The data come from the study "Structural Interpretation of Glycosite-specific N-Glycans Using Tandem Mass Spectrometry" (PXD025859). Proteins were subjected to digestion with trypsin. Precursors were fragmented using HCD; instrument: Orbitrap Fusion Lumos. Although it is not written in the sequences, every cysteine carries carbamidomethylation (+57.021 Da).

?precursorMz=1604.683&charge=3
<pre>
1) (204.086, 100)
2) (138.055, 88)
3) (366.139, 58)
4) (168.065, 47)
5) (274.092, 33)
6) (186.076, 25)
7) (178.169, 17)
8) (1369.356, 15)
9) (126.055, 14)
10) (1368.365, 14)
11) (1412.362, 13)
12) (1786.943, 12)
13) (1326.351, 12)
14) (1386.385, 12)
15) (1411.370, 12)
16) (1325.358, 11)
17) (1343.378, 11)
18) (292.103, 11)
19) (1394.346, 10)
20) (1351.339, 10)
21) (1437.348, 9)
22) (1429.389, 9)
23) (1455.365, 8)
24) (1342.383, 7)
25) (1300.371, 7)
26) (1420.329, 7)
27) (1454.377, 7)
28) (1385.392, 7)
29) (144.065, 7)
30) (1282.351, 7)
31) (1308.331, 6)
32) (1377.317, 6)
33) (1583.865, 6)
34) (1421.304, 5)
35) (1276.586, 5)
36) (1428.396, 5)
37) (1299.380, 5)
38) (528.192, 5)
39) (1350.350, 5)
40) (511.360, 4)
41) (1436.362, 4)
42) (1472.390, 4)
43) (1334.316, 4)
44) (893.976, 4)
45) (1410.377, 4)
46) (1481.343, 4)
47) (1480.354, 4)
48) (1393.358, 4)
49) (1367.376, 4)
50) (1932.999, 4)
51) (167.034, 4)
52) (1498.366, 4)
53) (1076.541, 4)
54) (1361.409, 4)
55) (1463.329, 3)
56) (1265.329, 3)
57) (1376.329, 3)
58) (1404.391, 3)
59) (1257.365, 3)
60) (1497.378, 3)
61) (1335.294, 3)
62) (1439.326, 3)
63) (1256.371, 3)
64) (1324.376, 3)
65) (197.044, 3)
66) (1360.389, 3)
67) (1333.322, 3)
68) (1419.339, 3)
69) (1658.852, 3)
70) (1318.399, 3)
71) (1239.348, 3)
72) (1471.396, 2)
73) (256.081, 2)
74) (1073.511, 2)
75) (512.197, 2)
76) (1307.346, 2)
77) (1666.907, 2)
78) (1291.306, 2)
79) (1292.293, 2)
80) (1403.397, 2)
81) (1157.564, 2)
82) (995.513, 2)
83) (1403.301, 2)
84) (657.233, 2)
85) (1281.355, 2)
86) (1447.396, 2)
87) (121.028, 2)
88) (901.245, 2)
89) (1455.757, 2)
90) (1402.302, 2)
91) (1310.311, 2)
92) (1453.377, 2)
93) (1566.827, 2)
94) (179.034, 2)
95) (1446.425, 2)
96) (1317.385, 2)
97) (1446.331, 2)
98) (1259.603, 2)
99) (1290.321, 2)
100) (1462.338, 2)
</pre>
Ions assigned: none made
Peptide candidates: unknown
Measured neutral mass: 4811.027 Da